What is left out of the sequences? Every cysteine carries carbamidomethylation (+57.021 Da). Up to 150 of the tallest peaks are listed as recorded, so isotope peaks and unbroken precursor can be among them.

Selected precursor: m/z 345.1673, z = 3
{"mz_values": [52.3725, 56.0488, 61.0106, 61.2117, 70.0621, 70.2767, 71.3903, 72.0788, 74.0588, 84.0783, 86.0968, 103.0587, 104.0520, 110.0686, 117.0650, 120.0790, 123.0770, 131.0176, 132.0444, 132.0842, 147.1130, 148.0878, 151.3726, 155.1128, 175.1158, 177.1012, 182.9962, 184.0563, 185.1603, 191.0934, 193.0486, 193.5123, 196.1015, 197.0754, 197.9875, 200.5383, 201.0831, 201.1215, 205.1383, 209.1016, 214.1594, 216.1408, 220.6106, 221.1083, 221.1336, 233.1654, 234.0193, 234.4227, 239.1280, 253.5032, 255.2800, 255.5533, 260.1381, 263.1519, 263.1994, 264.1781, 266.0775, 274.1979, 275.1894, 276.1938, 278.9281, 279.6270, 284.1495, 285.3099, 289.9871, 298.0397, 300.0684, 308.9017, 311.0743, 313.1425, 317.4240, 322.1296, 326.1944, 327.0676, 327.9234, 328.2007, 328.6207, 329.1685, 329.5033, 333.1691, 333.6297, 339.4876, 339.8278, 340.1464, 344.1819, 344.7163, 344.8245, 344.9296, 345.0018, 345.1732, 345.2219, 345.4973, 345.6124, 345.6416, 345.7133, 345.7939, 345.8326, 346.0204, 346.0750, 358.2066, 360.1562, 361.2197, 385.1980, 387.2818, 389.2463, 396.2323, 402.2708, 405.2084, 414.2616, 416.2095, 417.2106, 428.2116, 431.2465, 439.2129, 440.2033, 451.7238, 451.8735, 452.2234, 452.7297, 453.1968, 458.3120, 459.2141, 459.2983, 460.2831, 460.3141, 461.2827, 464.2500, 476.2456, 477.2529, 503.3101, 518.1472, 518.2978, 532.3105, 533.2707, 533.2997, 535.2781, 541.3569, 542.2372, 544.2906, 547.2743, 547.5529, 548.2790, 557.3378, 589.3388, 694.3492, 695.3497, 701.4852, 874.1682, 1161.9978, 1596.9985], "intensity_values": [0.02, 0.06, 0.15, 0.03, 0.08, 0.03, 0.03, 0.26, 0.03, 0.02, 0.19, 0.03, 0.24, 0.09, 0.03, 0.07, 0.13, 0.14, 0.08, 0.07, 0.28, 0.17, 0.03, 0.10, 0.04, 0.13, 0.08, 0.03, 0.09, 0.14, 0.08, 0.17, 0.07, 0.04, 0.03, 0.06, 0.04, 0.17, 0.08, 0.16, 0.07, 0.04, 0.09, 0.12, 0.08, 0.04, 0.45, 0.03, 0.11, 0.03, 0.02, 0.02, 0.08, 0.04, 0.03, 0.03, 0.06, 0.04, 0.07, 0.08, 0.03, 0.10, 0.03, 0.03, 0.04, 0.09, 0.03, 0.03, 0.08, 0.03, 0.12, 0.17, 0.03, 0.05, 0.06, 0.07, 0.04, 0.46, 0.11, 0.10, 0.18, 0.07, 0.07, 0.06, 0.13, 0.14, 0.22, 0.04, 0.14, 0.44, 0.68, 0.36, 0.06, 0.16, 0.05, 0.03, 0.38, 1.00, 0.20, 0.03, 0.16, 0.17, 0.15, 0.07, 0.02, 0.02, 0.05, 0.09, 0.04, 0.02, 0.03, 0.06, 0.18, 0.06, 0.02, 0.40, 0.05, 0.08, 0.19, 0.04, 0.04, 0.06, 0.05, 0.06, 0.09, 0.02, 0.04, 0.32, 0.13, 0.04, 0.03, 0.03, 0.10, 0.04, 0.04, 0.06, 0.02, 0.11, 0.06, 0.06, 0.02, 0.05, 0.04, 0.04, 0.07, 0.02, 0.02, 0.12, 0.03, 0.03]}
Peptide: MAHFADSVR
Chance of being right: 99%
Chemical formula: C44H68N14O13S
Calculated monoisotopic mass: 1032.4811 Da
Explained intensity: 16%
Precursor neutral mass: 1032.480 Da
Residues the ladder does not order: S7-V8
Annotation: 72.0788 (imm V), 104.0520 (imm M), 110.0686 (imm H), 120.0790 (imm F), 175.1158 (y1), 279.6270 (b5++), 322.1296 (b3-H2O), 339.4876 (prec-NH3+++), 340.1464 (b3), 361.2197 (y3), 416.2095 (y7++), 451.7238 (y8++), 452.2234 (y8++ M+1), 459.2141 (y4-NH3), 476.2456 (y4), 477.2529 (y4 M+1), 547.2743 (y5), 694.3492 (y6), 695.3497 (y6 M+1)

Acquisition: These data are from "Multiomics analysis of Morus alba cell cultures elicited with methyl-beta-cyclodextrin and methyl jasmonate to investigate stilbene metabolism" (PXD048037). Material from Morus alba was analysed. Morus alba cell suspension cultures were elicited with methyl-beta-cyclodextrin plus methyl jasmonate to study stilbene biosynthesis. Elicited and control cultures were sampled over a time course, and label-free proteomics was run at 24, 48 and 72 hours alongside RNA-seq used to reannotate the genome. Recorded for this sample: material: suspension culture cells; extract: total protein, phenol extraction, tryptic digest. Digested with trypsin. The spectra come from 6550 iFunnel Q-TOF LC/MS, and fragmentation was by CID.